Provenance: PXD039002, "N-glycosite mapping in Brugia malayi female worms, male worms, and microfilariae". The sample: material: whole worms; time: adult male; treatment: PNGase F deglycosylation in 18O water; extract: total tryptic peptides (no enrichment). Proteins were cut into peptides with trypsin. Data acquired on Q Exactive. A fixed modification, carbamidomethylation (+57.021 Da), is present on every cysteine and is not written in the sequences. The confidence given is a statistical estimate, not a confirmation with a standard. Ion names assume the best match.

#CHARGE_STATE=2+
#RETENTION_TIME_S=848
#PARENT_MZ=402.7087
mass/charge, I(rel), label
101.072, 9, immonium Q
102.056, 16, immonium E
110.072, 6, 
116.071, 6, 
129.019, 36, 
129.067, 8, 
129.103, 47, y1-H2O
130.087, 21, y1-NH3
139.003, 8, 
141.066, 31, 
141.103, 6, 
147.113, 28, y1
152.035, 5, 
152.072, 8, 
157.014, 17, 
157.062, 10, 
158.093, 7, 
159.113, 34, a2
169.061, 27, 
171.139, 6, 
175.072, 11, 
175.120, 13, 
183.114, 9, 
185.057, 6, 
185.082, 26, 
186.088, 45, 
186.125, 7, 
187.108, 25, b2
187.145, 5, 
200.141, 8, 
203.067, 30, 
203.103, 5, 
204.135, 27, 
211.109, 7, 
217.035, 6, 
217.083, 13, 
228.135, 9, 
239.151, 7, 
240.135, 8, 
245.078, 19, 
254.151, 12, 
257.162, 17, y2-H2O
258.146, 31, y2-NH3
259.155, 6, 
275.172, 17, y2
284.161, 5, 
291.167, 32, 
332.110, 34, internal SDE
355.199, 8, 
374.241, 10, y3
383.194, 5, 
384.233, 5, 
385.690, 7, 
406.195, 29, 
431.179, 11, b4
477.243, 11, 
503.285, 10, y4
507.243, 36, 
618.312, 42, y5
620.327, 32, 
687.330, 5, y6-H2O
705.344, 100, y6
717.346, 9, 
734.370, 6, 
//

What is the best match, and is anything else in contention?
VSDEVQK [99%]